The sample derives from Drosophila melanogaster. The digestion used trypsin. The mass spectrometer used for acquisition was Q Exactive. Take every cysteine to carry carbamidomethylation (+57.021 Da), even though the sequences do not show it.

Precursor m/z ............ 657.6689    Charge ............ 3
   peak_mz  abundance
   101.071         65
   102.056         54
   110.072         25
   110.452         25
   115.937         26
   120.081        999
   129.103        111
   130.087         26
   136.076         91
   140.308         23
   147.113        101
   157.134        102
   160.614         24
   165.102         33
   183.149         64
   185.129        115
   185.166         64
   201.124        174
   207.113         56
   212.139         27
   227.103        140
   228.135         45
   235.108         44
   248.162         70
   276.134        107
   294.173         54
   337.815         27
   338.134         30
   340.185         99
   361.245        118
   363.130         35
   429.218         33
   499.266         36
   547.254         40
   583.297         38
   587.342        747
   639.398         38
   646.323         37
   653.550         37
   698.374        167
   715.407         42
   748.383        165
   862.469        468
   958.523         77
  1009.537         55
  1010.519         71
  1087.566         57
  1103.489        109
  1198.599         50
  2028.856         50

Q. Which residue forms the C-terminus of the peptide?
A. K (lysine).

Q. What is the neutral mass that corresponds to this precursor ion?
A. 1969.985 Da; that is (m/z − 1.00728) times 3.

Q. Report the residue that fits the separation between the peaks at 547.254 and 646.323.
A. The gap equals 99.069 and corresponds to valine (V), which has a residue mass of 99.068.

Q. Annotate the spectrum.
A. Imm-Q 101.07, Imm-E 102.06, Imm-F 120.08, y1-18 129.10, y1-17 130.09, y1 147.11, a2 157.13, b2 185.13, internal-SF-28 207.11, internal-PE 227.10, internal-VQ 228.14, internal-SF 235.11, y2 248.16, internal-FQ 276.13, y5^2 294.17, internal-PEI 340.19, y3 361.25, b5 547.25, y5 587.34, b6 646.32, y6-17 698.37, y6 715.41, y7 862.47, y8 1009.54

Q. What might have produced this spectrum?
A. {"LATNM[+15.9949]VQTSFFQPEITK": 0.99}